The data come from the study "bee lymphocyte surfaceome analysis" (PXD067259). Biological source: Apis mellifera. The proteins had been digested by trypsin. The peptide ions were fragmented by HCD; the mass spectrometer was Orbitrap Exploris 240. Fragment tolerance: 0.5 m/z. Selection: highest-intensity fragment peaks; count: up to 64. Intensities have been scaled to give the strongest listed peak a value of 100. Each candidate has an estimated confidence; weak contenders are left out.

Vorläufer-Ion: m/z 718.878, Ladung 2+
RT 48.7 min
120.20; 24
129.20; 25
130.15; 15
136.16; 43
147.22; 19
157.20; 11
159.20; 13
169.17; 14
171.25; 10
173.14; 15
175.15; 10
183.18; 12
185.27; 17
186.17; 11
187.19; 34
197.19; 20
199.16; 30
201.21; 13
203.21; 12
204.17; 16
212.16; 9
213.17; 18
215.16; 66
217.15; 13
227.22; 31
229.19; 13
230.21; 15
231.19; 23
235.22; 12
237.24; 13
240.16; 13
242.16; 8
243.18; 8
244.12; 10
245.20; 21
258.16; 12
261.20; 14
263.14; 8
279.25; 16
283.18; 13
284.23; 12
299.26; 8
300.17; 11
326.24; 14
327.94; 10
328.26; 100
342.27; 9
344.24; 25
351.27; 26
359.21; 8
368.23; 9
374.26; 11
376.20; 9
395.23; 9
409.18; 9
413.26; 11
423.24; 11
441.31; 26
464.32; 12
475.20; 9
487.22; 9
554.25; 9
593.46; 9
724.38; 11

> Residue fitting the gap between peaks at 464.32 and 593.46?
The spacing of 129.14 matches glutamate (E), whose residue mass is 129.04.

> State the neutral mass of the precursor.
1435.741 Da, the result of (m/z minus 1.00728) times 2.

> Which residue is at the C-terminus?
K, that is, lysine.

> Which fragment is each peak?
147.22 [y1 +K], 204.17 [y2 +G], 351.27 [y3 +F], 464.32 [y4 +I], 593.46 [y5 +E], 724.38 [y6 +M], 215.16 [b2 +IT], 344.24 [b3 +E], 197.19 [b2-H2O], 326.24 [b3-H2O], 187.19 [a2], 120.20 [immonium F]

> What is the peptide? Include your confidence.
ITEQQLMEIFGK, 0.99

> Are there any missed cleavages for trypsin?
No missed cleavages.

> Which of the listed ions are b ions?
b2 and b3.

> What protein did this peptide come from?
U2 snRNP-associated SURP motif-containing protein (LOC413578, A0A7M7IKF2), residues 207 to 218.